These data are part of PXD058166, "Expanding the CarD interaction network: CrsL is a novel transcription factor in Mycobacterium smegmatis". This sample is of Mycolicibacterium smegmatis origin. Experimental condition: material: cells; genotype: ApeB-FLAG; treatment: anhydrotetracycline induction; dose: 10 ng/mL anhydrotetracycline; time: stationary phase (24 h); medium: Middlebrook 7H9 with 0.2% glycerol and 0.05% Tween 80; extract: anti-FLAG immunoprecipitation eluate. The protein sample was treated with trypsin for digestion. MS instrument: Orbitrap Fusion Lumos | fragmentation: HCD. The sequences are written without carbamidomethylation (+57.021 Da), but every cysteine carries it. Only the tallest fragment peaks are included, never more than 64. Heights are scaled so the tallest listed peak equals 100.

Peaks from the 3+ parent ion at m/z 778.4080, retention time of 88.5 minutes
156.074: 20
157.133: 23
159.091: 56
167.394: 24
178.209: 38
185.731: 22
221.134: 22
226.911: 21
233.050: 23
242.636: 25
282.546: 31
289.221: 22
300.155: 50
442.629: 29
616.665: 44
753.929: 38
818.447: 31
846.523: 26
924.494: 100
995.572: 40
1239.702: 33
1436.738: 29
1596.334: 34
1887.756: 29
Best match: ALDWPDEPVAMLWHAVTLLR
Probability: 90%
PTMs: none
Theoretical neutral mass: 2332.2038 Da
Error: -0.7 ppm
Matched intensity: 46%
Bond coverage: 6 of 19
Source protein: SalK (MSMEG_3253, A0QXC6)
Protein positions: 138-157
Precursor neutral mass: 2332.202 Da
Explained peaks: 157.133 (a_2), 159.091 (immonium W), 300.155 (b_3), 753.929 (y_13²⁺), 818.447 (y_14²⁺), 924.494 (y_16²⁺), 995.572 (y_8), 1239.702 (y_10)